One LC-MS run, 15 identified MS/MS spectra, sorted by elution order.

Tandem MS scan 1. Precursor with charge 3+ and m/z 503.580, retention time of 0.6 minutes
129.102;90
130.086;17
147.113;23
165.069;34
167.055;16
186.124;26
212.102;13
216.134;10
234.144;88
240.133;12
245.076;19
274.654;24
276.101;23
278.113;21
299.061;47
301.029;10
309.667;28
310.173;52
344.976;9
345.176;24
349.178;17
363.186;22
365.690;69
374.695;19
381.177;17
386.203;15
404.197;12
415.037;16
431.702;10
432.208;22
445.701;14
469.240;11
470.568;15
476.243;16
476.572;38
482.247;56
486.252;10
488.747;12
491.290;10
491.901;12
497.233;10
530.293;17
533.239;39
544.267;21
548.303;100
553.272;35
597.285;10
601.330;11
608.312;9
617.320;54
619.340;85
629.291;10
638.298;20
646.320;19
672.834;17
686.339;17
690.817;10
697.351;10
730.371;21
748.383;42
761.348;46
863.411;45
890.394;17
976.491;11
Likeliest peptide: M[+15.9949]QKEIDEAGKESK, very high
Assigned peaks: 129.102 y1-H2O+; 130.086 y1-NH3+; 147.113 y1+; 186.124 GK internal; 212.102 b2-CH4SO+; 216.134 y2-H2O+; 234.144 y2+; 245.076 DE internal; 274.654 y5++; 276.101 b2+; 310.173 y6++; 345.176 y3-H2O+; 363.186 y3+; 365.690 y7-H2O++; 374.695 y7++; 381.177 b6++; 386.203 QKE internal; 404.197 b3+; 432.208 y8++; 445.701 b7++; 469.240 b4-CH4SO+; 482.247 precursor-CH4SO+++; 486.252 KEID internal; 488.747 y9++; 530.293 y5-H2O+; 533.239 b4+; 544.267 y10-H2O++; 548.303 y5+; 553.272 y10++; 601.330 y6-H2O+; 608.312 y11-H2O++; 617.320 y11++; 619.340 y6+; 629.291 b5-NH3+; 638.298 b11++; 646.320 b5+; 672.834 y12-NH3++; 697.351 b6-CH4SO+; 730.371 y7-H2O+; 748.383 y7+; 761.348 b6+; 863.411 y8+; 890.394 b7+; 976.491 y9+

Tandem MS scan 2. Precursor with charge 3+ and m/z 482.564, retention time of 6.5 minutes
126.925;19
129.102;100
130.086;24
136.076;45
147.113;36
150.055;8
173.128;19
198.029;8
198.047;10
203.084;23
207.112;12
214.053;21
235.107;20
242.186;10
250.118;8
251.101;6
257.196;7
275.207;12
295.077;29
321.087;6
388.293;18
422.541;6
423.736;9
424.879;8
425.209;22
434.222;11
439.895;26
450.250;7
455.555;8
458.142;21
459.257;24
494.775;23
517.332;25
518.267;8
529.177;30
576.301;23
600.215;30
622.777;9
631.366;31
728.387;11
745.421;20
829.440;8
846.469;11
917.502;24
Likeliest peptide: M[+15.9949]M[+15.9949]YAATNNELKK, very high
Assigned peaks: 129.102 y1-H2O+; 130.086 y1-NH3+; 136.076 Imm-Y; 147.113 y1+; 207.112 YA-CO internal; 235.107 YA internal; 242.186 LK internal; 257.196 y2-H2O+; 275.207 y2+; 295.077 b2+; 388.293 y3+; 423.736 y7++; 450.250 y8-H2O++; 458.142 b3+; 459.257 y8++; 494.775 y9++; 517.332 y4+; 529.177 b4+; 576.301 y10++; 600.215 b5+; 631.366 y5+; 728.387 y6-NH3+; 745.421 y6+; 829.440 y7-NH3+; 846.469 y7+; 917.502 y8+

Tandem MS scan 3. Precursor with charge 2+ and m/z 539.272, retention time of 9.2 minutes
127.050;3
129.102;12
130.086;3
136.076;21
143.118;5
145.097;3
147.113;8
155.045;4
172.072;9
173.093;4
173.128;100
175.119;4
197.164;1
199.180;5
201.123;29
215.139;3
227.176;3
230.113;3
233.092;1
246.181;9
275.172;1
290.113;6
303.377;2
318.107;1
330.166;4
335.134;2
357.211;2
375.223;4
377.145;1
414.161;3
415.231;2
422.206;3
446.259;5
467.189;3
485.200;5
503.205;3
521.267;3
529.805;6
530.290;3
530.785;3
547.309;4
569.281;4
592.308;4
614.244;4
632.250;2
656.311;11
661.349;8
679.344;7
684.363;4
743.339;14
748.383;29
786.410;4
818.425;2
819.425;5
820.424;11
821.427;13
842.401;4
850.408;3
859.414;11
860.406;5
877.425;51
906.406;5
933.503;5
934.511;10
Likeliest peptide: SLESNTAEVK, high
Assigned peaks: 129.102 y1-H2O+; 130.086 y1-NH3+; 145.097 TA-CO internal; 147.113 y1+; 173.093 TA internal; 173.128 a2+; 201.123 b2+; 246.181 y2+; 330.166 b3+; 357.211 y3-H2O+; 375.223 y3+; 446.259 y4+; 547.309 y5+; 661.349 y6+; 748.383 y7+; 859.414 y8-H2O+; 860.406 y8-NH3+; 877.425 y8+
Likely co-fragmented peptide: GNYSSFM[+15.9949]QK, 2+, precursor 539.24. Ions: 172.072 b2+; 275.172 y2+; 335.134 b3+; 422.206 y3+; 656.311 y5+; 743.339 y6+; 906.406 y7+

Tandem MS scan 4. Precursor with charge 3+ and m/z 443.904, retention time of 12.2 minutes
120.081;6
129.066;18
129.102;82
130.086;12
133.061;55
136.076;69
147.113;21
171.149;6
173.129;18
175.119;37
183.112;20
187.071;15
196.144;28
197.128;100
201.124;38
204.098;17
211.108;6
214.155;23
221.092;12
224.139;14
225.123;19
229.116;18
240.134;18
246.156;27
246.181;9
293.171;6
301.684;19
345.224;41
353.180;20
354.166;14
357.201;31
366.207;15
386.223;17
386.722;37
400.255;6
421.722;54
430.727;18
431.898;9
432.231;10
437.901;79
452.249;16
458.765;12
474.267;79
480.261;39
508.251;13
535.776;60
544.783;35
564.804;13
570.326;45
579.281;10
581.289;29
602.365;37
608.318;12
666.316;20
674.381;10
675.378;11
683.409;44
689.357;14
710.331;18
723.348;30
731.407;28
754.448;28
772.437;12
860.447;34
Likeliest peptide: QIEVEEKEVAR, very high
Assigned peaks: 175.119 y1+; 201.124 EV-CO internal; 211.108 EV-H2O internal; 214.155 a2+; 224.139 b2-H2O+; 225.123 b2-NH3+; 229.116 EV internal; 246.156 y2+; 293.171 y5-NH3++; 301.684 y5++; 345.224 y3+; 353.180 b3-H2O+; 354.166 b3-NH3+; 357.201 y6-H2O++; 366.207 y6++; 421.722 y7-H2O++; 430.727 y7++; 437.901 precursor-H2O+++; 452.249 b4-H2O+; 474.267 y4+; 480.261 y8++; 535.776 y9-H2O++; 544.783 y9++; 581.289 b5-H2O+; 602.365 y5+; 710.331 b6-H2O+; 731.407 y6+; 860.447 y7+

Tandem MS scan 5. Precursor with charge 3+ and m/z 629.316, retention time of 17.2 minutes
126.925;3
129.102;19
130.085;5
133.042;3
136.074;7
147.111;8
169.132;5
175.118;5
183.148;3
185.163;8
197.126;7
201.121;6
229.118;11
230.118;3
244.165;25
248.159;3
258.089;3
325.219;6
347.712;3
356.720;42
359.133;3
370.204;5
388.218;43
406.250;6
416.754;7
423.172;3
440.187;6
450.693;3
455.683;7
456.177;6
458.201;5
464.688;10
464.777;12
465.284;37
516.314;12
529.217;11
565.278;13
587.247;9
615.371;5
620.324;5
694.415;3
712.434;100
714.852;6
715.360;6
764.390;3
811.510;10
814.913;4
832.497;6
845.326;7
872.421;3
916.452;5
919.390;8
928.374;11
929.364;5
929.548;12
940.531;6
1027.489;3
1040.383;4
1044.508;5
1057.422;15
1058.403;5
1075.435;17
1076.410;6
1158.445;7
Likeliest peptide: C[+57.0215]PTVESNGTEVPVKPGSK, very high
Assigned peaks: 129.102 y1-H2O+; 130.085 y1-NH3+; 133.042 a1+; 147.111 y1+; 169.132 VP-CO internal; 197.126 VP internal; 201.121 TV internal; 229.118 VE internal; 258.089 b2+; 325.219 PVK internal; 347.712 y7-H2O++; 356.720 y7++; 359.133 b3+; 370.204 y4-H2O+; 388.218 y4+; 406.250 y8++; 440.187 b4-H2O+; 458.201 b4+; 516.314 y5+; 587.247 b5+; 615.371 y6+; 694.415 y7-H2O+; 712.434 y7+; 714.852 y14++; 715.360 y14++ isotope; 764.390 y15++; 811.510 y8+; 814.913 y16++; 845.326 b8+; 928.374 b9-H2O+; 929.364 b9-NH3+; 940.531 y9+; 1057.422 b10-H2O+; 1058.403 b10-NH3+; 1075.435 b10+

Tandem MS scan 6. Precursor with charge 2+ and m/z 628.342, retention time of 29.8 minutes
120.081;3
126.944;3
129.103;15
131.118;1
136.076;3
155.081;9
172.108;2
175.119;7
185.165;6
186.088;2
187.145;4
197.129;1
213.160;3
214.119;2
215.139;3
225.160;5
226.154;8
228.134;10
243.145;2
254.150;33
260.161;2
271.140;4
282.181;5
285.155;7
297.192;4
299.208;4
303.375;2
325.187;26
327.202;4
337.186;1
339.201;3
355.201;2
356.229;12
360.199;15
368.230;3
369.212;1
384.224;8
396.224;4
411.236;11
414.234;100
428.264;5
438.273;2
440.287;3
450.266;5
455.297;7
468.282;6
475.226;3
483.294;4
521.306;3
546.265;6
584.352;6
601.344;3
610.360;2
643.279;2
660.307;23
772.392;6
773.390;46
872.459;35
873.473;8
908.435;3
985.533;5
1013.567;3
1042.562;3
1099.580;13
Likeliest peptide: GVGGLVINADGQR, very high
Assigned peaks: 129.103 a2+; 175.119 y1+; 214.119 b3+; 228.134 GGL internal; 243.145 a4+; 271.140 b4+; 327.202 VIN internal; 356.229 a5+; 360.199 y3+; 384.224 b5+; 440.287 LVIN internal; 455.297 a6+; 475.226 y4+; 483.294 b6+; 546.265 y5+; 643.279 y6-NH3+; 660.307 y6+; 773.390 y7+; 872.459 y8+; 1042.562 y10+; 1099.580 y11+

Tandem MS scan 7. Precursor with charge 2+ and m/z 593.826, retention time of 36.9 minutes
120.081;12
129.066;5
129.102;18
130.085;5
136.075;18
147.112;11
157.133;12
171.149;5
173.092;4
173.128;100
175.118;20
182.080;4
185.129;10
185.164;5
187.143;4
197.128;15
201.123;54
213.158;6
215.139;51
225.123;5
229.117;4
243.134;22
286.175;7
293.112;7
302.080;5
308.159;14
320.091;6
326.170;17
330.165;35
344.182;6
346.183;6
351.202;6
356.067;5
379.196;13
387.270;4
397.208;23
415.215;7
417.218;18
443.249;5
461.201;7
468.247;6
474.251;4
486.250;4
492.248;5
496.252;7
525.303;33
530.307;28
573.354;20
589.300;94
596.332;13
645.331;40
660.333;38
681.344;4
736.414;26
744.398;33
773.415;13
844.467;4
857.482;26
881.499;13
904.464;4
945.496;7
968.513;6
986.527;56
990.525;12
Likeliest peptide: TVELVDIAGNR, very high
Assigned peaks: 173.128 a2+; 175.118 y1+; 201.123 b2+; 330.165 b3+; 346.183 y3+; 417.218 y4+; 443.249 b4+; 530.307 y5+; 645.331 y6+; 744.398 y7+; 857.482 y8+; 968.513 y9-H2O+; 986.527 y9+
Likely co-fragmented peptide: EITALAPPTM[+15.9949]K, 2+, precursor 594.32. Ions: 147.112 y1+; 243.134 b2+; 344.182 b3+; 415.215 b4+; 492.248 y4+; 589.300 y5+; 660.333 y6+

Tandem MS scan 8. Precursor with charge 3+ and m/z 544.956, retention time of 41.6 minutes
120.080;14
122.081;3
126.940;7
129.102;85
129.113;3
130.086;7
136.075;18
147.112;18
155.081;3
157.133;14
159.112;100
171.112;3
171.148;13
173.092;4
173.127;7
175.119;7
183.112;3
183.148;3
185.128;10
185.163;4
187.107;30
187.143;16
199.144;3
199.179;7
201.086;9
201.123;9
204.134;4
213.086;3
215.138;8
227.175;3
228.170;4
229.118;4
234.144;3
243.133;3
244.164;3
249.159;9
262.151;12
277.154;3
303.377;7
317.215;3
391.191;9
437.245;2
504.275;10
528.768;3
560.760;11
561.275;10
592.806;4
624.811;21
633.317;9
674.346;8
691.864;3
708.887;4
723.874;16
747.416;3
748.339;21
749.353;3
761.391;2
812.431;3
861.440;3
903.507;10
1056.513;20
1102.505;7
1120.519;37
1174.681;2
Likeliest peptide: SVVVKPDM[+15.9949]SLEDAVK, very high
Assigned peaks: 129.102 y1-H2O+; 130.086 y1-NH3+; 147.112 y1+; 159.112 y3++; 187.107 b2+; 228.170 y2-H2O+; 317.215 y3+; 560.760 y10++; 592.806 b11-NH3++; 624.811 y11++; 674.346 y12++; 723.874 y13++; 761.391 y7+; 1056.513 y10-CH4SO+; 1102.505 y10-H2O+; 1120.519 y10+

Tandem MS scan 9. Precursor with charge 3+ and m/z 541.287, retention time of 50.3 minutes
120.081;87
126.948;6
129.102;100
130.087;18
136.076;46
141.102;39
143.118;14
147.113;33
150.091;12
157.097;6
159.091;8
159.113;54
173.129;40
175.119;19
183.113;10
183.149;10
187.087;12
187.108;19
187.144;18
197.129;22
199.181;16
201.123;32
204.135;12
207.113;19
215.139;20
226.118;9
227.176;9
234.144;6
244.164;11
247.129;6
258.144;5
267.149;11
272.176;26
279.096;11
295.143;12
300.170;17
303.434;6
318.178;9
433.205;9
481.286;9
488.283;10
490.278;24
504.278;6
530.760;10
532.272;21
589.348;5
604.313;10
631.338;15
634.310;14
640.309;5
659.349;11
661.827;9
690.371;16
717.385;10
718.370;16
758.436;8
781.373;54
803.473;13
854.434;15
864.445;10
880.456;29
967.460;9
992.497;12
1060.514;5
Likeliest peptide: SVLDSKDVFVVDNGK, very high
Assigned peaks: 120.081 Imm-F; 129.102 y1-H2O+; 130.087 y1-NH3+; 147.113 y1+; 159.113 a2+; 187.108 b2+; 204.135 y2+; 318.178 y3+; 433.205 y4+; 532.272 y5+; 604.313 y11++; 631.338 y6+; 661.827 y12++; 718.370 y13++; 992.497 y9+

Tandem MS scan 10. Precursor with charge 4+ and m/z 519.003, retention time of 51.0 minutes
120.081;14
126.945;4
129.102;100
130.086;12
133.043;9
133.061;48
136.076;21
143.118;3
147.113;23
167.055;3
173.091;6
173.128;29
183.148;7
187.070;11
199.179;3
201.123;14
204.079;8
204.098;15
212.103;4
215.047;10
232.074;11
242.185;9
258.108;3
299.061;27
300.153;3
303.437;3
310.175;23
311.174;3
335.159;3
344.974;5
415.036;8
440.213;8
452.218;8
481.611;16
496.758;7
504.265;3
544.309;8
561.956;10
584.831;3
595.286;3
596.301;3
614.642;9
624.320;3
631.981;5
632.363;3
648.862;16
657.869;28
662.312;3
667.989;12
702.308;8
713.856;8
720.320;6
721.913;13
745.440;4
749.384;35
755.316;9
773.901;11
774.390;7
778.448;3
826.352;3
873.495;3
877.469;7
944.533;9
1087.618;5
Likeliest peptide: AC[+57.0215]TGHGLEC[+57.0215]PLKPNVEYK, very high
Assigned peaks: 129.102 y1-H2O+; 130.086 y1-NH3+; 133.043 Imm-C(cam); 136.076 Imm-Y; 147.113 y1+; 204.079 a2+; 232.074 b2+; 300.153 GLE internal; 310.175 y2+; 311.174 PNV internal; 440.213 PNVE internal; 544.309 y9++; 561.956 y14+++; 614.642 y16+++; 624.320 y10++; 667.989 y17+++; 749.384 y6+; 773.901 y13++; 826.352 b8+; 877.469 y7+; 1087.618 y9+

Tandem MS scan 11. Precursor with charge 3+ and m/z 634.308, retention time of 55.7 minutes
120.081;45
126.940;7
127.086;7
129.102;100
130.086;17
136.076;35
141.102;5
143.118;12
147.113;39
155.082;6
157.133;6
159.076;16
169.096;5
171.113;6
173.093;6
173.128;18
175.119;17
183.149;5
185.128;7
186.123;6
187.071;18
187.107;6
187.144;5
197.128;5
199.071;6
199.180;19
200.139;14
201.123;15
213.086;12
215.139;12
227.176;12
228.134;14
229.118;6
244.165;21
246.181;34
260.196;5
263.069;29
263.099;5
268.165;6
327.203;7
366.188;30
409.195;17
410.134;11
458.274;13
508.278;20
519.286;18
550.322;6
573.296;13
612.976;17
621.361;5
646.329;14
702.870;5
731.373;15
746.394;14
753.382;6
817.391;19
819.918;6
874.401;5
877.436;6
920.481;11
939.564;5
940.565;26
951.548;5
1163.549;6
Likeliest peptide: M[+15.9949]DFSIKDGAGNQLFDVK, very high
Assigned peaks: 120.081 Imm-F; 129.102 y1-H2O+; 130.086 y1-NH3+; 147.113 y1+; 199.071 b2-CH4SO+; 246.181 y2+; 263.069 b2+; 410.134 b3+; 508.278 y4+; 612.976 precursor-CH4SO+++; 621.361 y5+; 646.329 y12++; 702.870 y13++; 746.394 y14++; 819.918 y15++; 877.436 y16++; 920.481 y8+; 1163.549 y11+

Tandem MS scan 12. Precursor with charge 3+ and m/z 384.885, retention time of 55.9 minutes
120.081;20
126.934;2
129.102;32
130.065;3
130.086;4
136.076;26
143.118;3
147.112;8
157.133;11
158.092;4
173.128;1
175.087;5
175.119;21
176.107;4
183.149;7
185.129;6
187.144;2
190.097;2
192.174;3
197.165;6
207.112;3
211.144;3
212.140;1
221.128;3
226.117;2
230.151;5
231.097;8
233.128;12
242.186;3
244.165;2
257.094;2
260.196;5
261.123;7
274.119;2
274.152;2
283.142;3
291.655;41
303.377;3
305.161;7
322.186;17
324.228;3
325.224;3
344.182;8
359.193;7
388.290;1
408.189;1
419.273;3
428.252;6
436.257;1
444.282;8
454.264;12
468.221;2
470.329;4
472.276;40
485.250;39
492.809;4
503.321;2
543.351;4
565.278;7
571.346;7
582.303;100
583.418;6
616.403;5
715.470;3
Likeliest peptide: KTELVPYFR, very high
Assigned peaks: 120.081 Imm-F; 136.076 Imm-Y; 158.092 y1-NH3+; 175.119 y1+; 212.140 b2-H2O+; 230.151 b2+; 231.097 TE internal; 233.128 PY-CO internal; 261.123 PY internal; 283.142 y4-NH3++; 291.655 y4++; 305.161 y2-NH3+; 322.186 y2+; 344.182 TEL internal; 359.193 b3+; 408.189 PYF internal; 444.282 a4+; 454.264 b4-H2O+; 468.221 y3-NH3+; 472.276 b4+; 485.250 y3+; 543.351 a5+; 565.278 y4-NH3+; 571.346 b5+; 582.303 y4+

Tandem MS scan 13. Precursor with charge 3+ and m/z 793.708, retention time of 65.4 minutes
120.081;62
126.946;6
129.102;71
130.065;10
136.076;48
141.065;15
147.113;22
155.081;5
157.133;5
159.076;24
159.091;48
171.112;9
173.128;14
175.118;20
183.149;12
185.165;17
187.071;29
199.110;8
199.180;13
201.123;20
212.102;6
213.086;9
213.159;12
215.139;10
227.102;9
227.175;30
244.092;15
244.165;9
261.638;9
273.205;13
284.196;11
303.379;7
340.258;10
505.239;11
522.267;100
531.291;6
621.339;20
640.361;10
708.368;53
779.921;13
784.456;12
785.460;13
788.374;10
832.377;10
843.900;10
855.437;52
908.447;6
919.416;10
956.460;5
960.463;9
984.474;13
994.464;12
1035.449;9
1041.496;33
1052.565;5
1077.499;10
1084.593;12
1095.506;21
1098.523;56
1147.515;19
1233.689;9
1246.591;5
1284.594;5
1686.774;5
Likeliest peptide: GEGSSFKPGFTWGGEFSVPSYR, very high
Assigned peaks: 120.081 Imm-F; 136.076 Imm-Y; 155.081 PG internal; 159.076 a2+; 159.091 Imm-W; 175.118 y1+; 187.071 b2+; 244.092 b3+; 261.638 y4++; 505.239 y4-NH3+; 522.267 y4+; 621.339 y5+; 708.368 y6+; 843.900 y15++; 855.437 y7+; 984.474 y8+; 994.464 b10+; 1041.496 y9+; 1077.499 b11-H2O+; 1095.506 b11+; 1098.523 y10+; 1284.594 y11+; 1686.774 y15+

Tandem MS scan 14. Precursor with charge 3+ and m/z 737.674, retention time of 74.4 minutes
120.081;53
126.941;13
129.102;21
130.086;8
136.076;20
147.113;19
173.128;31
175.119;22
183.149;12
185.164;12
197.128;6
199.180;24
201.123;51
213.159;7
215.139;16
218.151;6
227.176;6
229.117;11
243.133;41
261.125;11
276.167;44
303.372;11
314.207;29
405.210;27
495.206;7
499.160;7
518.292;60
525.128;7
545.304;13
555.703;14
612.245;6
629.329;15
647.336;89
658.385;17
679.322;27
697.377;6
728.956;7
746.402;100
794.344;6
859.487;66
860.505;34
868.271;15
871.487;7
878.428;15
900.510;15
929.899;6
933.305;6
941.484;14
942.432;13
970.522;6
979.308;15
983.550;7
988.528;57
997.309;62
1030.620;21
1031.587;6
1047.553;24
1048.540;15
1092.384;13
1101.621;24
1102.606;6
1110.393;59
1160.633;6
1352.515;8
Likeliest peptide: VDM[+15.9949]M[+15.9949]DDEELLELVELETR, very high
Assigned peaks: 175.119 y1+; 185.164 LV-CO internal; 199.180 LL-CO internal; 201.123 VE-CO internal; 213.159 LV internal; 215.139 EL-CO internal; 227.176 LL internal; 229.117 VE internal; 243.133 EL internal; 276.167 y2+; 405.210 y3+; 518.292 y4+; 525.128 DM[+15.9949]M[+15.9949]D internal; 629.329 y5-H2O+; 647.336 y5+; 746.402 y6+; 859.487 y7+; 868.271 b7+; 970.522 y8-H2O+; 979.308 b8-H2O+; 988.528 y8+; 997.309 b8+; 1092.384 b9-H2O+; 1101.621 y9+; 1110.393 b9+; 1352.515 b11+

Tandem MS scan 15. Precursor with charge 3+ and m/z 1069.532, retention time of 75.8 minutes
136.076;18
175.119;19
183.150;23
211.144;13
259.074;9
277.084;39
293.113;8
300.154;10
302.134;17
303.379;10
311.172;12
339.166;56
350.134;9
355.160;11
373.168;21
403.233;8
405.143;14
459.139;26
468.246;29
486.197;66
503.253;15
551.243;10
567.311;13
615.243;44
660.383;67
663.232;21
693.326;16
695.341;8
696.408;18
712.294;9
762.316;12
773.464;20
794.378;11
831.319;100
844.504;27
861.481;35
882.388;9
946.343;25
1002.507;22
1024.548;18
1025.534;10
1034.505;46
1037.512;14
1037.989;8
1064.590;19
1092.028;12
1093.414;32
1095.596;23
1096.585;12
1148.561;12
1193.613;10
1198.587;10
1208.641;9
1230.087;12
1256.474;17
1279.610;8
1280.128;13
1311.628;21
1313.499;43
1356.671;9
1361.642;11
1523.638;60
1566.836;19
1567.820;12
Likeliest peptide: SVDALVYYIDPDNEEM[+15.9949]KIAYPTLLFDR, high
Assigned peaks: 136.076 Imm-Y; 175.119 y1+; 300.154 DAL internal; 302.134 b3+; 355.160 b4-H2O+; 373.168 b4+; 468.246 b5-H2O+; 567.311 b6-H2O+; 660.383 y11-NH3++; 861.481 y7+; 1002.507 y17-CH4SO++; 1024.548 b9+; 1034.505 y17++; 1092.028 b19++; 1095.596 y9+; 1148.561 y19++; 1230.087 y20++; 1311.628 y21++

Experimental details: Peptides were generated by digestion with trypsin. Precursors were fragmented using HCD.